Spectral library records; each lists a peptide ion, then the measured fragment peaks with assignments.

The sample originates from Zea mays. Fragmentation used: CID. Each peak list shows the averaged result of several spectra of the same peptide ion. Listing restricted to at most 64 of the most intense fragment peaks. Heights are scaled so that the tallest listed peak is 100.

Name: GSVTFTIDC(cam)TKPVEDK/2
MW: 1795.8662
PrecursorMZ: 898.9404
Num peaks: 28
327.159 17 b4-H2O
345.173 33 b4
391.178 17 y3
464.243 11 a5
474.228 22 b5-H2O
492.238 16 b5
557.265 15
575.273 24 b6-H2O
587.294 100 y5
593.284 29 b6
670.345 12
688.358 32 b7-H2O
706.368 20 b7
715.387 22 y6
726.842 17 y12^2+
727.344 19 y12^2+ M+1
777.369 39 y13^2+
816.436 17 y7
821.391 15 b8
826.902 16 y14^2+
889.921 33 precursor-H2O^2+
976.466 28 y8
1091.490 50 y9
1204.571 27 y10
1210.557 12 b11
1305.621 24 y11
1306.626 27 y11 M+1
1453.688 7
Confidence: very high

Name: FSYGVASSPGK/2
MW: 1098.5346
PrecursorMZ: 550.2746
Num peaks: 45
207.110 10 a2
235.103 6 b2
283.172 6 y3-H2O
301.181 36 y3
308.118 7 int(SYG)
370.200 4 y4-H2O
379.191 8
380.157 6 b3-H2O
388.213 16 y4
407.194 4 int(SYGV)
421.203 4
433.218 5 y9^2+
437.173 7 b4-H2O
443.227 6
455.185 9 b4
457.230 4 y5-H2O
475.244 20 y5
526.256 5 a5
541.259 7 precursor-H2O^2+
546.281 74 y6
547.245 5
554.254 4 b5
573.763 5
574.267 6
603.306 31
645.348 24 y7
670.313 6
684.357 5 y8-H2O
702.368 100 y8
703.834 7
704.362 13
742.355 6
753.372 7
754.386 6
779.357 3
860.403 13
865.430 65 y9
876.416 12
896.443 2
898.454 3
899.455 4
934.449 6 y10-H2O
952.460 48 y10
971.431 3
1009.468 6
Confidence: very high

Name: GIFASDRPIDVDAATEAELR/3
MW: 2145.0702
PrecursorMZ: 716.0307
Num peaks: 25
318.174 20 b3
488.275 37 y4
558.760 22
594.279 15
617.317 57 y5
643.811 24 b12^2+
679.331 24 b13^2+
684.318 15
710.354 21
718.362 100 y6
789.398 76 y7
835.909 17 y15^2+
860.435 42 y8
879.424 67 y16^2+
898.415 22
902.424 18
905.938 16 y17-H2O^2+
914.944 77 y17^2+
970.452 17
975.462 33 y9
979.473 14 y18-H2O^2+
979.974 20 y18-H2O^2+ M+1
988.476 92 y18^2+
1001.495 12
1072.531 18 b10
Confidence: very high

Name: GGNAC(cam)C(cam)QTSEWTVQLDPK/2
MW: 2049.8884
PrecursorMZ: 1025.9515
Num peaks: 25
244.161 35 y2
359.185 32 y3
443.125 17 b5-NH3
460.153 23 b5
473.272 18
600.325 100 y5
620.180 21 b6
699.395 31 y6
731.216 14 b7-NH3
748.240 30 b7
800.437 46 y7
832.259 17 b8-NH3
842.423 39
849.284 29 b8
876.374 22 y14^2+
888.443 13
936.312 15 b9
986.515 30 y8
1016.935 31 precursor-H2O^2+
1028.470 96
1047.347 10 b10-H2O
1065.359 18 b10
1115.560 19 y9
1202.592 19 y10
1303.632 21 y11
Confidence: very high